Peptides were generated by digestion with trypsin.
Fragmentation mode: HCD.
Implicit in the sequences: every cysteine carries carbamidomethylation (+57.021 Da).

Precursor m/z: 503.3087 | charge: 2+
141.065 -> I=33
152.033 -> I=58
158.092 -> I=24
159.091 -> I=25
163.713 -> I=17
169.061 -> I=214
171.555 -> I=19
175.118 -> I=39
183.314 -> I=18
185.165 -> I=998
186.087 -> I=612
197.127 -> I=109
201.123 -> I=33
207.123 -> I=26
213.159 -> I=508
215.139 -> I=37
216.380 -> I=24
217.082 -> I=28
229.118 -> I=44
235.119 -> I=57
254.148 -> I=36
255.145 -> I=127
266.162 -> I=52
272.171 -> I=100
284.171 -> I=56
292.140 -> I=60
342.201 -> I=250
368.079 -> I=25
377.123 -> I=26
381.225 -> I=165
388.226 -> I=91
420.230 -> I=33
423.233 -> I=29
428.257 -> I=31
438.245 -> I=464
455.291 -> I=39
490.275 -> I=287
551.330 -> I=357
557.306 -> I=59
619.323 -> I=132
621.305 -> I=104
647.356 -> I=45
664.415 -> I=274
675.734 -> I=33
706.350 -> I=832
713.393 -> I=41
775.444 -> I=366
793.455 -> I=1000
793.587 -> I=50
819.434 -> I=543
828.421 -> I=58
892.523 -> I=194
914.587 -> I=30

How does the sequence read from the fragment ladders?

Neutral precursor mass: 1004.603 Da, from m/z 503.3087 at charge 2+.

y series, C-terminal end first, starting from the mass of water plus a proton (19.018):
y2 284.171: +265.153 = a gap, perhaps H + K
y3 381.225: +97.054 = P
y4 438.245: +57.020 = G
y5 551.330: +113.085 = L/I
y6 664.415: +113.085 = L/I
y7 793.455: +129.040 = E
y8 892.523: +99.068 = V
How far from the last y ion to MH+? 113.09 = L/I

From a start of one proton (1.007), the b ions read from the N-terminal end:
b2 213.159: +212.152 = a gap, perhaps L/I + V
b3 342.201: +129.042 = E

Sequence with mass gaps: LVELLGP[gap 265.153]. I and L are not distinguished.

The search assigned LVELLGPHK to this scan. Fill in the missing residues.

The gap of 265.153 is HK, calculated 265.154.
The whole peptide comes to 1004.602 Da, against 1004.603 measured.

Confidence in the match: confident
Interpreted peaks: 185.165 (a_2) | 201.123 (int(VE-28)) | 207.123 (int(PH-28)) | 213.159 (b_2) | 229.118 (int(VE)) | 235.119 (int(PH)) | 266.162 (y_2-18) | 284.171 (y_2) | 292.140 (int(GPH)) | 342.201 (b_3) | 381.225 (y_3) | 388.226 (y_7-18^2) | 438.245 (y_4) | 551.330 (y_5) | 664.415 (y_6) | 775.444 (y_7-18) | 793.455 (y_7) | 892.523 (y_8)